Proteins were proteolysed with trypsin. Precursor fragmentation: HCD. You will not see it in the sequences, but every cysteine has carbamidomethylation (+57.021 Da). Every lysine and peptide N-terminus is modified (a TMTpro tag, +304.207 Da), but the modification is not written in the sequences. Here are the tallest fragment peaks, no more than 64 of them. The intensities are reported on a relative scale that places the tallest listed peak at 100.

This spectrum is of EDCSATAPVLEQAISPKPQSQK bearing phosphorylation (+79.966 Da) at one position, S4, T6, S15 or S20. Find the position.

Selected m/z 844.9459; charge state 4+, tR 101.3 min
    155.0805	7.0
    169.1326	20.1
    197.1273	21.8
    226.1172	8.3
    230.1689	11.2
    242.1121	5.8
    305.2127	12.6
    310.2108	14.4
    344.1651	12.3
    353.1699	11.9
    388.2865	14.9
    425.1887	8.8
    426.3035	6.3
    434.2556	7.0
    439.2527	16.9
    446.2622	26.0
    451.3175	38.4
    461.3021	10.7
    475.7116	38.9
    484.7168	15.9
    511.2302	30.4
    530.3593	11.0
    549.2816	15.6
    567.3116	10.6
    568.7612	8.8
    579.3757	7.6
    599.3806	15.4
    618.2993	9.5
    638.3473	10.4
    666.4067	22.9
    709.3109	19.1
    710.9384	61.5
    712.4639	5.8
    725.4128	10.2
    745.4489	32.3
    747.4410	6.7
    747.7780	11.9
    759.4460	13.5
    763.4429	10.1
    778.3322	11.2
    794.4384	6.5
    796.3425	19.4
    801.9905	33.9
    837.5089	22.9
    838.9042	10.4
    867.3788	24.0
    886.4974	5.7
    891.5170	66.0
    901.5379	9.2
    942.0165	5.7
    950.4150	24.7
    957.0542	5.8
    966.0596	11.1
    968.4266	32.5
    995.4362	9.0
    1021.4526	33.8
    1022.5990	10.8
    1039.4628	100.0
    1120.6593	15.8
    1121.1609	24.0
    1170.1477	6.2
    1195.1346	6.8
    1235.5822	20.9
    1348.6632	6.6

Placement on S15 fits y5++ at 446.2622, y7++ at 710.9384 and y5 at 891.5170; placement on S20 does not. S15 fits b6 at 968.4266, b7 at 1039.4628 and b9 at 1235.5822; the alternative, T6, fails to. What is seen for b5 at 867.3788, b6 at 968.4266 and b7 at 1039.4628 fits S15 and does not fit S4. The modification is located at S15, i.e. EDCSATAPVLEQAIS(+79.97)PKPQSQK.

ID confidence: 0.99
Fragment annotation: y1 (451.32); y2 (579.38); y3 (666.41); y5 (891.52); y5++ (446.26); y7++ (710.94); y8++ (794.44); y10++ (886.50); b1 (434.26); b2 (549.28); b3 (709.31); b4 (796.34); b5 (867.38); b6 (968.43); b7 (1039.46); b9 (1235.58); b10 (1348.66); y8-H3PO4++ (745.45); y9-H3PO4++ (801.99); y10-H3PO4++ (837.51); y11-H3PO4++ (901.54); y11-NH3++ (942.02); y12-H3PO4++ (966.06); y13-H3PO4++ (1022.60); y15-H3PO4++ (1120.66); b4-H2O (778.33); b6-H2O (950.42); b7-H2O (1021.45); internal PV-CO (169.13); internal PV (197.13); internal PQ (226.12); internal PVL (310.21); internal PVLE (439.25); internal PK (530.36); internal PVLEQ (567.31); internal PVLEQA (638.35); whole tag (305.21); y15-H3PO4++ iso1 (1121.16)